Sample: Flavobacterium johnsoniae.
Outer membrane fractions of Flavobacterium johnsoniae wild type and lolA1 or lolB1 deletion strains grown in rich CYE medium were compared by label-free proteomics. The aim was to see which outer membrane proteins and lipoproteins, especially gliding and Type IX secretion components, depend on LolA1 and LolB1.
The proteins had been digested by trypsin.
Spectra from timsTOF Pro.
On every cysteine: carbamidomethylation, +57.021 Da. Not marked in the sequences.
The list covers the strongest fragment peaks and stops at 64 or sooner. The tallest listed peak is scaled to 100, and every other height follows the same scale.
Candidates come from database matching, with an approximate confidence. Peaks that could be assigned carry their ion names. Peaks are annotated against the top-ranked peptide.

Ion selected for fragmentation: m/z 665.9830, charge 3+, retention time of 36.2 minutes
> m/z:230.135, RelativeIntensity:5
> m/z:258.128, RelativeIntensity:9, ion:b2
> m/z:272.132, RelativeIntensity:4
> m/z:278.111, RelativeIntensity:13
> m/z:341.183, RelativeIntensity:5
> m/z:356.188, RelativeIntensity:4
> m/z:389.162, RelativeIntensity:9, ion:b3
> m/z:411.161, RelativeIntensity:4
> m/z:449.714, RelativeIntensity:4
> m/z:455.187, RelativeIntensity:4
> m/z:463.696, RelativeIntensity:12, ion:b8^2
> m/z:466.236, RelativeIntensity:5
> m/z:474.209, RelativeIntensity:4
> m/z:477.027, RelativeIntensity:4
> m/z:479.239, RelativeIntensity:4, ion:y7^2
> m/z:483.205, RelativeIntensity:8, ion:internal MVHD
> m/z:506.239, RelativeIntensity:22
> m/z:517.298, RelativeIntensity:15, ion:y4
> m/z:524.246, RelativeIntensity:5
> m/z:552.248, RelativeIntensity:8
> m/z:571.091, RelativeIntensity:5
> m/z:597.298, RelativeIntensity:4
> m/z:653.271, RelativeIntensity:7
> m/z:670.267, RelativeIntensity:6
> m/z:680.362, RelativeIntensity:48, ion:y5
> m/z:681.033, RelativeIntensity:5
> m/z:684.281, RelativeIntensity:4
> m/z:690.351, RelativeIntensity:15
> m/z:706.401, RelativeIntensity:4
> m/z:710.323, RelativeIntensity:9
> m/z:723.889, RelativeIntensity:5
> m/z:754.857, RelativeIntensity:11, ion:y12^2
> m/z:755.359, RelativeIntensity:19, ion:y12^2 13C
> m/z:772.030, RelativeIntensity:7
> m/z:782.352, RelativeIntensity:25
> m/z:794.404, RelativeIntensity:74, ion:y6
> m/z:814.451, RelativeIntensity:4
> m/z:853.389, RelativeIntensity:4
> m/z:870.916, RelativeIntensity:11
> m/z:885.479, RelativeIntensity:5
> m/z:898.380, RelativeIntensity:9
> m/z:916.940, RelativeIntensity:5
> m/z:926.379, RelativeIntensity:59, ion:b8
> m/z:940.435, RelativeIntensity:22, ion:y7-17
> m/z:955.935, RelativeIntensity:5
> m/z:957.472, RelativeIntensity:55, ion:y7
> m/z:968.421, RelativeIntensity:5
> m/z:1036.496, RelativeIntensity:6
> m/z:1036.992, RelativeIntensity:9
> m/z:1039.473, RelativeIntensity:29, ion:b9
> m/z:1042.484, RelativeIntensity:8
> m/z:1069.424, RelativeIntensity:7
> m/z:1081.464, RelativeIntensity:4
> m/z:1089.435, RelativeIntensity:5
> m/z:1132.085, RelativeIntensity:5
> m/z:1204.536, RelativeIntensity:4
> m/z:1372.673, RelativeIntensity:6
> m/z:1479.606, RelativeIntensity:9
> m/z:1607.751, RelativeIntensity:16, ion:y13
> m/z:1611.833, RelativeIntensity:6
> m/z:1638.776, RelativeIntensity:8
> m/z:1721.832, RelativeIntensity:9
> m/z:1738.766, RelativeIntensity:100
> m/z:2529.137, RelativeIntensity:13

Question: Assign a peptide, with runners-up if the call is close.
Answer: AWMVHDGEIYNYQELK
Conf.: 99%

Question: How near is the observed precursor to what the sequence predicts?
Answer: We calculate m/z 665.9805, so the error is +3.8 ppm.

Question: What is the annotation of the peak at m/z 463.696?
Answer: m/z 463.696 corresponds to b8^2, i.e. the first 8 residues (AWMVHDGE), charge 2+.